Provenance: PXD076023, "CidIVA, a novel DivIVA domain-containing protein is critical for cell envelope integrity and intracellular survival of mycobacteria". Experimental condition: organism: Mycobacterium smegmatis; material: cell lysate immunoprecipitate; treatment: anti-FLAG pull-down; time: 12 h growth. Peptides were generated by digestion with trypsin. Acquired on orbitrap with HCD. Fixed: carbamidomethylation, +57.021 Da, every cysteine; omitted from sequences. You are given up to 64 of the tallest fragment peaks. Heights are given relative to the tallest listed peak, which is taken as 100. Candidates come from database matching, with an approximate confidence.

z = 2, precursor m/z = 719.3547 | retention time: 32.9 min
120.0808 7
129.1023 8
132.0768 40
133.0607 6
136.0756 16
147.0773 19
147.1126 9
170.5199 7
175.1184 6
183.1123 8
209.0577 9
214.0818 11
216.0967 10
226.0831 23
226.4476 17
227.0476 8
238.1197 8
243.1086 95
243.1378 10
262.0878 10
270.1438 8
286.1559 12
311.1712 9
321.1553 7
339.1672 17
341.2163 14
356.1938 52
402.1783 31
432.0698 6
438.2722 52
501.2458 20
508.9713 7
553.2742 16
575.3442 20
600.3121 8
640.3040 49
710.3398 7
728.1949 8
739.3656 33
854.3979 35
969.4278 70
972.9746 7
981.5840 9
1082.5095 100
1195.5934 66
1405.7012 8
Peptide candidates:
1) NQLLDDVSGGYTR (very strong)
Elemental formula: C60H96N18O23
Calculated mass: 1436.6896 Da
Mass error: +3.7 ppm
Matched intensity: 59%
Cleavages seen: 8 of 12
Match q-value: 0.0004
Observed mass: 1436.695 Da
Fragment ions: {"Imm-Y": 136.0756, "y1": 175.1184, "b2-NH3": 226.0831, "b2": 243.1086, "b3-NH3": 339.1672, "b3": 356.1938, "y5": 553.2742, "y6": 640.3040, "prec-H2O++": 710.3398, "y7": 739.3656, "y8": 854.3979, "y9": 969.4278, "y10": 1082.5095, "y11": 1195.5934}